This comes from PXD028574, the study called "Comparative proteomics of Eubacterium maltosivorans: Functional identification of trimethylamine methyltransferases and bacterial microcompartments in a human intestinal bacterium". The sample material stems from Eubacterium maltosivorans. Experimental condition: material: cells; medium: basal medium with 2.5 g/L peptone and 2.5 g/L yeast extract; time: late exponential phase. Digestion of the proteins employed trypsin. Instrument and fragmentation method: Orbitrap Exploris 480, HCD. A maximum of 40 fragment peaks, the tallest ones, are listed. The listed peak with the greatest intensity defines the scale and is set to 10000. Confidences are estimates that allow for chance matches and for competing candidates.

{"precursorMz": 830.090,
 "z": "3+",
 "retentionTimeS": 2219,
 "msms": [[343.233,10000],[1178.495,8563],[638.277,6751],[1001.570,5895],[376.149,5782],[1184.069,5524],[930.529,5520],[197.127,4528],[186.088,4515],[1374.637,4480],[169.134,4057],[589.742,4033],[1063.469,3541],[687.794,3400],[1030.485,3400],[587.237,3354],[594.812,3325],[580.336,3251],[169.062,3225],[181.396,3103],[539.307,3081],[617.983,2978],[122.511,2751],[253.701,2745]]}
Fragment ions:
  169.134 PV-CO internal
  197.127 PV internal
  343.233 y3
  376.149 YDP internal
  638.277 b10++
  930.529 y8
  1001.570 y9
  1063.469 b8
  1178.495 b9
Proposed sequence: MQFIHENYDPVLAVPYDIPVK
Assignment confidence: 90%
Modified residues: none
Elemental formula: C117H174N26O32S
Cleavages seen: 6 of 20
Taxon: Eubacterium maltosivorans
Measured neutral mass: 2487.248 Da